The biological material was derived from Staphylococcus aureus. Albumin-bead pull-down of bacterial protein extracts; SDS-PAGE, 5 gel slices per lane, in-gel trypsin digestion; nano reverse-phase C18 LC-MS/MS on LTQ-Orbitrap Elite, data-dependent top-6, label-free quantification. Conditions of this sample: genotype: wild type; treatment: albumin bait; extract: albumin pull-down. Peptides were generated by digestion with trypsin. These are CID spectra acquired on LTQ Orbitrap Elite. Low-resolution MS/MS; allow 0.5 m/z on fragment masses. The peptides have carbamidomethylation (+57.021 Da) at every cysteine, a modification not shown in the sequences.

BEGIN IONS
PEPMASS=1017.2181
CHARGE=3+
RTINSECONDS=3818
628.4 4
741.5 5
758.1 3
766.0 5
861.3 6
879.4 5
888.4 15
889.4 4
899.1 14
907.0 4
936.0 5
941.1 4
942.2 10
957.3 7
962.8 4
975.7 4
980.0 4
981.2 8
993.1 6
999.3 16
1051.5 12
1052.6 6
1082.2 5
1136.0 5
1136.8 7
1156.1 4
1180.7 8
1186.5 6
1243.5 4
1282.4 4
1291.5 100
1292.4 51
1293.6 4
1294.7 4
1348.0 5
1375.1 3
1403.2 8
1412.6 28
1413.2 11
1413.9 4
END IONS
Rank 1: IIELPITSSFREGLTVLEYFISTHGAR (90%)
Mods: none; Elemental formula: C140H221N35O41; Bond coverage: 8 of 26; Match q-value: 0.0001; Residues whose order the peaks leave open: P5-L17, S22-R27
Annotation: 628.4 -> y6, 741.5 -> y7, 888.4 -> y8, 889.4 -> y8 M+1, 899.1 -> y24+++, 942.2 -> y25+++, 1051.5 -> y9, 1052.6 -> y9 M+1, 1180.7 -> y10, 1291.5 -> y23++, 1348.0 -> y24++, 1412.6 -> y25++